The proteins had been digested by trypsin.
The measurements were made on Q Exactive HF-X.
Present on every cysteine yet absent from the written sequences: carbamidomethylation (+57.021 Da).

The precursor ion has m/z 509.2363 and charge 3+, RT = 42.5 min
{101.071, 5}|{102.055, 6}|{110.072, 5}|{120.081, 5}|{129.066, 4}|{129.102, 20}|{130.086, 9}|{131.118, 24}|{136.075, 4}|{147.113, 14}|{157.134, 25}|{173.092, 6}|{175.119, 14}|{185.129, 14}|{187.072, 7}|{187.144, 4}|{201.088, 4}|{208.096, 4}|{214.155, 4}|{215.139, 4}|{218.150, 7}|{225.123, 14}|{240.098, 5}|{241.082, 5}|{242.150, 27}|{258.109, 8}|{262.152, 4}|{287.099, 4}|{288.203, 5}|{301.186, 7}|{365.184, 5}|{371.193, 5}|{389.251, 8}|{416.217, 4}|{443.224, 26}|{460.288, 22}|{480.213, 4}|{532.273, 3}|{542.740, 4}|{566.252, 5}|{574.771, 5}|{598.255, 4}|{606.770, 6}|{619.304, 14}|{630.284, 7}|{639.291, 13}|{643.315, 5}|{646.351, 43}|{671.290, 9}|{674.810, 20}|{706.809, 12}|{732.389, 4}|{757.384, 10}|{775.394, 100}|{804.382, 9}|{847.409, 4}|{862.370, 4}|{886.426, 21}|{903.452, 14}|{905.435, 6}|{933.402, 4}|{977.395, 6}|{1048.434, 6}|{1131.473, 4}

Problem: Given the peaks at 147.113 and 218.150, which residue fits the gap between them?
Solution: Spacing 71.037 -> alanine (A), residue mass 71.037.

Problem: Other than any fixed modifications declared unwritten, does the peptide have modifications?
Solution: Yes, it is modified: oxidation on M11.

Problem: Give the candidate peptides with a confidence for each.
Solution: LAEQGERFDDM(+15.99)AK
Confidence: firm, 99%

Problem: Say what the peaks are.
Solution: 101.071 [imm(Q)], 102.055 [imm(E)], 120.081 [imm(F)], 129.102 [y1-18], 130.086 [y1-17], 147.113 [y1], 157.134 [a2], 185.129 [b2], 218.150 [y2], 301.186 [y3-64], 365.184 [y3], 416.217 [y4-64], 480.213 [y4], 542.740 [y9^2], 574.771 [y10-64^2], 598.255 [y10-17^2], 606.770 [y10^2], 639.291 [y11-64^2], 671.290 [y11^2], 674.810 [y12-64^2], 706.809 [y12^2]
Probable co-eluting peptide: IQEGEATLR, charge 2, m/z 508.77; its peaks: 175.119 [y1], 242.150 [b2], 288.203 [y2], 371.193 [b3], 389.251 [y3], 460.288 [y4], 646.351 [y6], 775.394 [y7], 903.452 [y8]